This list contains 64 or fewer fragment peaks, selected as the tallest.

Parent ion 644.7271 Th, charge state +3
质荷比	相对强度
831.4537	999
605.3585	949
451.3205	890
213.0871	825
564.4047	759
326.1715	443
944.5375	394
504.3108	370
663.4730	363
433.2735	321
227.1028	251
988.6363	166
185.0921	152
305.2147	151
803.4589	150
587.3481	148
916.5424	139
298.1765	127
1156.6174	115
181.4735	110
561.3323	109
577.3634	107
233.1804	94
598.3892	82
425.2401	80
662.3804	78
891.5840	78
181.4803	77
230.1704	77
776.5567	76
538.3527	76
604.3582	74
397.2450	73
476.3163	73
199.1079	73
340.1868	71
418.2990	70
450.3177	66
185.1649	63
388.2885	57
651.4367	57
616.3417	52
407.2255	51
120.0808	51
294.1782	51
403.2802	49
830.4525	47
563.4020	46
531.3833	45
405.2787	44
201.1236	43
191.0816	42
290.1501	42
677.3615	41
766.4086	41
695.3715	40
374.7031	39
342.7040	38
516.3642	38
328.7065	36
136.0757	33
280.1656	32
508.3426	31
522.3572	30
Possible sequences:
1. [+304.2071]-QATPEIPDIVLK[+304.2071] (confidence 99%)
PTMs: a TMTpro tag on the N-terminus and a TMTpro tag on K12 | Chemical formula: C76[13C]14H152N16[15N]4O25 | Calculated mass: 1931.1589 Da | Share of listed intensity explained: 79% | Bond coverage: 10 of 11 | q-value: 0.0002 | Protein match: Transport and Golgi organization protein 1 homolog (Mia3, Q8BI84) | Location: 886-897 | Organism: Mus musculus
Explained peaks: 185.09 is int(PD-CO) | 199.11 is int(TP) | 213.09 is int(PD) | 227.10 is int(PE) | 305.21 is cleaved tag | 326.17 is int(IPD) | 340.19 is int(PEI) | 405.28 is a_1 | 425.24 is int(PDIV) | 433.27 is b_1 | 451.32 is y_1 | 476.32 is a_2 | 504.31 is b_2 | 564.40 is y_2 | 577.36 is a_3 | 587.35 is b_3-H2O | 605.36 is b_3 | 663.47 is y_3 | 776.56 is y_4 | 803.46 is a_5 | 831.45 is b_5 | 891.58 is y_5 | 916.54 is a_6 | 944.54 is b_6 | 988.64 is y_6 | 1156.62 is b_8

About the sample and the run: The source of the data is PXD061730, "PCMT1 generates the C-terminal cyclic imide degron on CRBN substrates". Organisms in this study: Homo sapiens and Mus musculus. Enzyme: trypsin. Peptides were fragmented with HCD and the spectra were recorded on Orbitrap Eclipse.